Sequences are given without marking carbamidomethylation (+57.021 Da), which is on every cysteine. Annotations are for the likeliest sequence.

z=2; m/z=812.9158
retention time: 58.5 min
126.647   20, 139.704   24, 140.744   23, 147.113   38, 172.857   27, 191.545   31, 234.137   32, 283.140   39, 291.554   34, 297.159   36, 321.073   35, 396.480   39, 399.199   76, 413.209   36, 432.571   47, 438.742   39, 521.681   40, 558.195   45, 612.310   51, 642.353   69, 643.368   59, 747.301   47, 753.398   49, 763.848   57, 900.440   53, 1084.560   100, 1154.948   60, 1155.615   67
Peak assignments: y1 +K 147.11, y7 642.35, y9 +EE 900.44, y11 +AL 1084.56, b6 399.20, b9 +AAA 612.31
Sequence: GAGAAAAAALEEPAAAGQK [0.90]
Formula: C68H113N21O25; Precursor mass error: -2.8 ppm; Cleavages seen: 6 of 18; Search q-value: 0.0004; Taxon: Mus musculus

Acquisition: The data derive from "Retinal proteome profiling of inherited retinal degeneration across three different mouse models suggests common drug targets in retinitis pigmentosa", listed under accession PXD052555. Species sampled: Mus musculus. Conditions of this sample: material: retina; genotype: wild type; health: healthy; time: postnatal day 38; setting: dark rearing to postnatal day 28, then cyclic light rearing for 9 days; sex: male. Digest: trypsin. Instrument = Q Exactive; fragmentation = HCD.